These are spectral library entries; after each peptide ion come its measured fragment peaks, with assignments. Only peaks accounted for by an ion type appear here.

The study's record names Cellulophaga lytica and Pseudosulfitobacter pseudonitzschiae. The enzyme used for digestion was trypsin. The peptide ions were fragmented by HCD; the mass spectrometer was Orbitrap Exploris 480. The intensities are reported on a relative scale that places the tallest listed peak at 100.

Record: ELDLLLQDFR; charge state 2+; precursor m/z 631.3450
102.06 ... 3 "a(1)"
120.08 ... 5 "immonium F"
175.12 ... 6 "y(1)"
199.18 ... 3 "int LL-CO"
201.12 ... 6 "int LD-CO"
215.14 ... 41 "a(2)"
225.12 ... 15 "b(2)-H2O"
227.18 ... 3 "int LL"
229.12 ... 8 "int LD"
243.13 ... 9 "b(2)"
322.19 ... 43 "y(2)"
340.15 ... 28 "b(3)-H2O"
342.20 ... 7 "int LDL"
358.16 ... 23 "b(3)"
437.22 ... 12 "y(3)"
443.25 ... 6 "a(4)"
453.24 ... 17 "b(4)-H2O"
471.25 ... 13 "b(4)"
547.27 ... 2 "y(4)-H2O"
548.24 ... 4 "y(4)-NH3"
556.34 ... 2 "a(5)"
565.27 ... 37 "y(4)"
584.33 ... 5 "b(5)"
661.33 ... 3 "y(5)-NH3"
678.36 ... 100 "y(5)"
774.41 ... 2 "y(6)-NH3"
791.44 ... 67 "y(6)"
904.52 ... 22 "y(7)"
1019.55 ... 55 "y(8)"
Confidence: near certain, 99%

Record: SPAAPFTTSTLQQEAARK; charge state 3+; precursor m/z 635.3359
129.10 ... 10 "y(1)-H2O"
157.10 ... 22 "a(2)"
169.10 ... 10 "int PA"
185.09 ... 24 "b(2)"
217.13 ... 13 "int PF-CO"
238.12 ... 14 "b(3)-H2O"
240.13 ... 9 "int PAA"
245.13 ... 9 "int PF"
256.13 ... 53 "b(3)"
299.17 ... 11 "a(4)"
309.16 ... 7 "b(4)-H2O"
327.17 ... 28 "b(4)"
346.18 ... 8 "int PFT"
445.29 ... 9 "y(4)"
574.33 ... 11 "y(5)"
606.32 ... 7 "y(17)^3"
667.36 ... 12 "y(12)^2"
702.39 ... 20 "y(6)"
740.89 ... 11 "y(13)^2"
780.41 ... 10 "y(14)-H2O^2"
780.91 ... 13 "y(14)-NH3^2"
789.42 ... 100 "y(14)^2"
824.94 ... 20 "y(15)^2"
830.45 ... 20 "y(7)"
860.45 ... 13 "y(16)^2"
943.53 ... 9 "y(8)"
1131.61 ... 12 "y(10)"
1232.66 ... 10 "y(11)"
1333.71 ... 11 "y(12)"
Confidence: near certain, 99%